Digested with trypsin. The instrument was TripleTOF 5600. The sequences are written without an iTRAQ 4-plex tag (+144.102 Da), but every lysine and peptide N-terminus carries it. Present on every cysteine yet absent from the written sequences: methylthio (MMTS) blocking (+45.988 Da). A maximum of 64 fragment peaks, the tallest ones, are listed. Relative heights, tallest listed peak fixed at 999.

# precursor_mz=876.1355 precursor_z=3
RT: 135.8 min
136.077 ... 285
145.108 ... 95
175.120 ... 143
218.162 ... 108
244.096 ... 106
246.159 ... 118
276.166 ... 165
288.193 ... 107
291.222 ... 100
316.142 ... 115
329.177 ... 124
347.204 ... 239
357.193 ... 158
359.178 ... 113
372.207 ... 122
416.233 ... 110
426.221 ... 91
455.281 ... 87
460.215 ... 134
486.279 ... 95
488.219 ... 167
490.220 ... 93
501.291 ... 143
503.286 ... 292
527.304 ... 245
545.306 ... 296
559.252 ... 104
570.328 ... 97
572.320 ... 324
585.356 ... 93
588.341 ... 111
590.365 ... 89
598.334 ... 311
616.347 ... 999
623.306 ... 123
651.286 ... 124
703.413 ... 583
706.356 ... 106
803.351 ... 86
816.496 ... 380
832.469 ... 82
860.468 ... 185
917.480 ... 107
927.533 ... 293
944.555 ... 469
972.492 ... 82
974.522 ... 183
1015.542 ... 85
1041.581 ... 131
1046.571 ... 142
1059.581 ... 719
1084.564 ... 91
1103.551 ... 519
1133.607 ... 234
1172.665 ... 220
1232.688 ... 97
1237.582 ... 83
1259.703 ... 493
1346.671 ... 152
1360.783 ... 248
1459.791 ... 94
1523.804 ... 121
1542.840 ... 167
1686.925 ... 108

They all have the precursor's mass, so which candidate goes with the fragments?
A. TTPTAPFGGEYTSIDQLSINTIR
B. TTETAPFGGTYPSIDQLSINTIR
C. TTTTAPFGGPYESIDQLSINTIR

Final answer: A, TTPTAPFGGEYTSIDQLSINTIR.

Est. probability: 0.99
Annotation:
ion	m/z
b5	616.347
y9	1059.581
y6	703.413
b10	1103.551
y11	1259.703
y8	944.555
y7	816.496
b5-H2O	598.334
b4	545.306
y8-NH3	927.533
y4	503.286
imm. Y	136.077
b4-H2O	527.304
b2	347.204
y10	1172.665
b7	860.468
b9	974.522
y1	175.120
y9-H2O	1041.581
y13	1523.804
b1	246.159
a1	218.162
b8	917.480
internal-DQ	244.096
intact tag	145.108
a7	832.469